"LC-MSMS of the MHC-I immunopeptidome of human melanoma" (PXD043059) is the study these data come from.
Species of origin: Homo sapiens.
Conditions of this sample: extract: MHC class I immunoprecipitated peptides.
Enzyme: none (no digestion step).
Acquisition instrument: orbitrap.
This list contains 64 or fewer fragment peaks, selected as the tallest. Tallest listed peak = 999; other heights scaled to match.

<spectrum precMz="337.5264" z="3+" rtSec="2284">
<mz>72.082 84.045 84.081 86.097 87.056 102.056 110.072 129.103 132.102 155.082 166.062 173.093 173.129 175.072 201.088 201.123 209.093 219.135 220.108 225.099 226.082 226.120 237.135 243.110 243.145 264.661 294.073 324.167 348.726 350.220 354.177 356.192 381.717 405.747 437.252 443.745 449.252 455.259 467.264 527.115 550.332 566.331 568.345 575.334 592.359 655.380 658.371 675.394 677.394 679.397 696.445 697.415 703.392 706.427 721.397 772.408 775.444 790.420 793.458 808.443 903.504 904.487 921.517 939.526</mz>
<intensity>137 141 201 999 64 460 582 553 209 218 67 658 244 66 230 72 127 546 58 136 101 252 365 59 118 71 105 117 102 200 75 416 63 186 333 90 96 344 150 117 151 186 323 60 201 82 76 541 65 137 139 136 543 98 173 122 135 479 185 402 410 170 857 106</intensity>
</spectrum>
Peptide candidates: {"AENKLVHSI": "very strong, 99%"}
Monoisotopic mass: 1009.5556 Da
Precursor error: +1.7 ppm
Intensity explained: 57%
Bonds covered: 8 of 8
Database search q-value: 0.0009
Organism: Homo sapiens
Neutral mass: 1009.557 Da
Marked peaks: y1 132.102 | y2 219.135 | y3 356.192 | y4 455.259 | y5 568.345 | y6 696.445 | y6 2+ 348.726 | y7 2+ 405.747 | y8 939.526 | b2 201.088 | b6 655.380 | y2-H2O 201.123 | y4-H2O 437.252 | y5-H2O 550.332 | y7-NH3 793.458 | y8-H2O 921.517 | a2 173.093 | internal HS 225.099 | internal VH 237.135 | internal NK 243.145 | internal VHS 324.167 | internal LVH 350.220 | imm V 72.082 | imm E-H2O 84.045 | imm K-NH3 84.081 | imm L/I 86.097 | imm N 87.056 | imm E 102.056 | imm H 110.072